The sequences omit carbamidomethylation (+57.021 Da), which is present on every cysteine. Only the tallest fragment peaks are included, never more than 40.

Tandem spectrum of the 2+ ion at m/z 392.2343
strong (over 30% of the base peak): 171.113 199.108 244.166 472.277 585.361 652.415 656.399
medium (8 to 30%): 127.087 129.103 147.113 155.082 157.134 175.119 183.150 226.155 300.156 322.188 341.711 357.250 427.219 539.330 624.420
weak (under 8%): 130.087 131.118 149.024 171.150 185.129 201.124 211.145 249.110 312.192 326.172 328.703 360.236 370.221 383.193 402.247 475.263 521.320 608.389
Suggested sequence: (+26)-TALDLPK - 0.80
Measured neutral mass: 782.454 Da
Assigned peaks: y2 = 244.166 | y6 = 656.399 | a2 = 171.113 | y5 = 585.361 | b2 = 199.108 | y4 = 472.277 | b4 = 427.219 | y3 = 357.250 | y1-18 = 129.103 | y1 = 147.113 | y2-18 = 226.155 | int. AL-28 = 157.134 | int. ALD = 300.156 | int. LP-28 = 183.150 | y1-17 = 130.087 | int. AL = 185.129 | y6(2+) = 328.703 | int. DLP = 326.172 | b3 = 312.192 | int. LP = 211.145

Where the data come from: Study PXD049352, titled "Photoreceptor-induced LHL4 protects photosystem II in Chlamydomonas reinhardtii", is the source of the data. Material from Chlamydomonas reinhardtii was analysed. The protease here was trypsin. Which instrument? Orbitrap Exploris 480.